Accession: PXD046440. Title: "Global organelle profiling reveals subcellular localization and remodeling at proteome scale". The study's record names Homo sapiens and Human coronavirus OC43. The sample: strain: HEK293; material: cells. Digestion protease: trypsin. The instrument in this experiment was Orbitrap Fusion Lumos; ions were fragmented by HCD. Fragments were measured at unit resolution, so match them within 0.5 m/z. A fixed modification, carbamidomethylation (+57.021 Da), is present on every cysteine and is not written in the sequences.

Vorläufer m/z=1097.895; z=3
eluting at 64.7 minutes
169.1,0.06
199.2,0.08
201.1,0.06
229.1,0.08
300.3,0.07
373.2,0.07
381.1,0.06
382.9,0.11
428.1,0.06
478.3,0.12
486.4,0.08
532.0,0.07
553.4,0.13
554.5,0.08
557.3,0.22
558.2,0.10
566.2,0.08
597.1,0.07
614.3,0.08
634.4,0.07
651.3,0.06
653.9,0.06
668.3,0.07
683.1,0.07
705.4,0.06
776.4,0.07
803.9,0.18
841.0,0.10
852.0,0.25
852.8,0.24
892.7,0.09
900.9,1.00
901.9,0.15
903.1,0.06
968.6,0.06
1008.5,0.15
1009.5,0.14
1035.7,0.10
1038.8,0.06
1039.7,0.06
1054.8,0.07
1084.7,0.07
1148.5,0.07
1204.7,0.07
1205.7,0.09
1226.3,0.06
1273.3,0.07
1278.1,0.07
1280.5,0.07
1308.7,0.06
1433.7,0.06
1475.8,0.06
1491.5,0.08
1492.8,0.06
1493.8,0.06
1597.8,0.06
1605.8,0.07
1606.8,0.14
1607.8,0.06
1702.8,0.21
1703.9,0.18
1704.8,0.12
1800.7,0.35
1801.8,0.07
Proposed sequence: unassigned